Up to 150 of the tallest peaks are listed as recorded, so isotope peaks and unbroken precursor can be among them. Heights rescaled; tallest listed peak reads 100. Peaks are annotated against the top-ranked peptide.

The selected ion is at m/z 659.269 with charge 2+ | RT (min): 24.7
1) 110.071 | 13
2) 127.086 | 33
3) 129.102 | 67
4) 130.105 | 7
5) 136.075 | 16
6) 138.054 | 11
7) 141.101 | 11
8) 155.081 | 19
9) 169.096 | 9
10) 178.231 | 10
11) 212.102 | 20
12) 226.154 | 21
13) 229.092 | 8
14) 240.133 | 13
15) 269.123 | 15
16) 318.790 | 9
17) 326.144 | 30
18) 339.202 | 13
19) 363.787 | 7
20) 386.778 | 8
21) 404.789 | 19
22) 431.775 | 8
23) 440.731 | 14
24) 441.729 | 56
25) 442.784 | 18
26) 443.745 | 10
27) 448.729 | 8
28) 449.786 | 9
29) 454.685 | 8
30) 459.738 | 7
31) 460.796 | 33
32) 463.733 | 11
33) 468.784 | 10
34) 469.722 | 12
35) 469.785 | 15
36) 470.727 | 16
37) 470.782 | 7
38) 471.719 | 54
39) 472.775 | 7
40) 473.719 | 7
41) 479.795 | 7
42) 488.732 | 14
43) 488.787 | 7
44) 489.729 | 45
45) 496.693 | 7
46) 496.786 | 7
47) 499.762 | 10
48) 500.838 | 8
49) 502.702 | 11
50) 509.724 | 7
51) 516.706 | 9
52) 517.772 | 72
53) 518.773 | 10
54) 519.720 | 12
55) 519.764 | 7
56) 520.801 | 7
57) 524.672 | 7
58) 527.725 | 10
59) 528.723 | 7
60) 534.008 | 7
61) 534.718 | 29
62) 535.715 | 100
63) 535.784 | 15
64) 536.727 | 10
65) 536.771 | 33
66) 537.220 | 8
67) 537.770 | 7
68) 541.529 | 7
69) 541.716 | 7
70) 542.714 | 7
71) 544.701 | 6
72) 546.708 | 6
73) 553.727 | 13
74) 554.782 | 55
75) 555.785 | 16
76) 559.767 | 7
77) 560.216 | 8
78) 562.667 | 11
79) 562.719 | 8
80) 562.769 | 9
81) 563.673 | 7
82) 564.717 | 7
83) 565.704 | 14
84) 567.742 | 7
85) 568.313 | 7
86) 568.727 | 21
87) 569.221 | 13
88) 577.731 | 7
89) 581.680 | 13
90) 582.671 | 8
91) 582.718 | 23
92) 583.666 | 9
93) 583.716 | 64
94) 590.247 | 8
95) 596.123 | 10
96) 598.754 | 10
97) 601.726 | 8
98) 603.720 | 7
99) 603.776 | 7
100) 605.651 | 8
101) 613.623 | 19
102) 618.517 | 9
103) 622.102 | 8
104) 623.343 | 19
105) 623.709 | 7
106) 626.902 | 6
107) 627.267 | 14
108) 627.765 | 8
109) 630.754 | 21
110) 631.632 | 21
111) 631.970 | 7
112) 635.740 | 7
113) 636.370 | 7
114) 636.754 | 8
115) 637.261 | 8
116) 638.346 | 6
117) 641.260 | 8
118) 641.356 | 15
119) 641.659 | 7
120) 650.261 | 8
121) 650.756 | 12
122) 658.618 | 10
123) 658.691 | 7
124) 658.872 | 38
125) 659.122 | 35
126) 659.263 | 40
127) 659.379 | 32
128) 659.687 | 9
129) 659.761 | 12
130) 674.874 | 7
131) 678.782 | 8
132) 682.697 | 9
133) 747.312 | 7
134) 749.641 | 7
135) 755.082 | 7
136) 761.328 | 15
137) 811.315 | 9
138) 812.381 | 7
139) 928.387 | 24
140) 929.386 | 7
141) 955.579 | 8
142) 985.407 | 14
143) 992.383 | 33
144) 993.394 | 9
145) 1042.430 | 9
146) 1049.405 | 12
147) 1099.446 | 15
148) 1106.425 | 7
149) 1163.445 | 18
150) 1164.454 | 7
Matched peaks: 992.38 -> y10 | 496.69 -> y10^2+ | 1049.41 -> y11 +G | 1106.43 -> y12 +G | 1163.45 -> y13 +G | 630.75 -> y14^2+ +P | 155.08 -> b2 +GP | 212.10 -> b3 +G | 269.12 -> b4 +G | 326.14 -> b5 +G | 761.33 -> b10 | 454.69 -> b11^2+ +M(ox) | 568.73 -> b14^2+ +GGN | 928.39 -> y10-CH4SO | 985.41 -> y11-CH4SO | 1042.43 -> y12-CH4SO | 1099.45 -> y13-CH4SO | 598.75 -> y14-CH4SO^2+ | 502.70 -> b13-H2O^2+ | 560.22 -> b14-NH3^2+ | 127.09 -> a2 | 627.27 -> precursor-CH4SO^2+ | 650.26 -> precursor-H2O^2+ | 650.76 -> precursor-NH3^2+ | 659.26 -> precursor^2+ | 110.07 -> H immonium | 136.08 -> Y immonium | 627.77 -> precursor-CH4SO^2+ 13C | 659.76 -> precursor^2+ 13C | 929.39 -> y10-CH4SO 13C | 993.39 -> y10 13C | 1164.45 -> y13 13C
Leading candidate: GPGGGPGGSHM(ox)GGNY (prob. 99%)
Modified residues: oxidation on M11
Chemical formula: C53H76N18O20S
Theoretical neutral mass: 1316.5204 Da
Taxon: Homo sapiens
Measured neutral mass: 1316.523 Da
Residues whose order the peaks leave open: P6-H10, G12-N14

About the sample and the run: Species of origin: Homo sapiens. Recorded for this sample: material: tumor tissue; clinical group: clear cell renal cell carcinoma; extract: HLA class II peptides (Tü39 and L243 immunoprecipitation). Note that the peptides were measured with no protease digestion. Fragmentation by HCD; spectra measured on LTQ Orbitrap.